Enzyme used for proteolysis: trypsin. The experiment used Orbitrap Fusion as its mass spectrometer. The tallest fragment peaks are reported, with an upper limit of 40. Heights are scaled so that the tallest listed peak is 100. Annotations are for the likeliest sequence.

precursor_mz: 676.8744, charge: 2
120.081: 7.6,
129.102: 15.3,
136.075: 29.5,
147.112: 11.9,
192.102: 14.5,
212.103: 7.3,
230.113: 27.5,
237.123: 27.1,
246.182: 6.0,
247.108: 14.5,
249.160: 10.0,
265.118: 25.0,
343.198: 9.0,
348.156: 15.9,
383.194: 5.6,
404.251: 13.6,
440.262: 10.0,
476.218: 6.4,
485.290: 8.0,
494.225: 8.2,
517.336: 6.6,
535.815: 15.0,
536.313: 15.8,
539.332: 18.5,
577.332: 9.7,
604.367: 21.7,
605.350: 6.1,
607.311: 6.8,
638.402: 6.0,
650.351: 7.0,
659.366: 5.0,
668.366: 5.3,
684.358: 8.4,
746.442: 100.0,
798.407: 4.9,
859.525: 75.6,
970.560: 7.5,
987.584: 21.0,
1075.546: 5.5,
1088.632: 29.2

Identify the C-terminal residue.
Lysine (K).

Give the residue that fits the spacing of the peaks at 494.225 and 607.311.
The match is leucine or isoleucine (L/I): gap 113.086, residue mass 113.084.

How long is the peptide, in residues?
Residues: 13.

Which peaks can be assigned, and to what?
147.112 [y1 +K], 246.182 [y2 +V], 404.251 [y4 +SA], 517.336 [y5 +I], 604.367 [y6 +S], 746.442 [y8 +AA], 859.525 [y9 +L], 987.584 [y10 +Q], 1088.632 [y11 +T], 265.118 [b2 +YT], 494.225 [b4 +TQ], 607.311 [b5 +L], 129.102 [y1-18], 970.560 [y10-17], 485.290 [y10-18(2+)], 535.815 [y11-18(2+)], 247.108 [b2-18], 348.156 [b3-18], 476.218 [b4-18], 237.123 [a2], 668.366 [precursor-17(2+)], 212.103 [int. TQ-18], 230.113 [int. TQ], 343.198 [int. TQL], 136.075 [immonium Y], 536.313 [y11-18(2+) M+1]

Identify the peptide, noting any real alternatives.
YTTQLAASISAVK (secure)

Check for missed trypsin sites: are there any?
Zero.

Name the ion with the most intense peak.
Peak at m/z 746.442, assigned y8: the last 8 residues (AASISAVK), charge 1+.

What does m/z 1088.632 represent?
m/z 1088.632 corresponds to y11, i.e. the last 11 residues (TQLAASISAVK), charge 1+.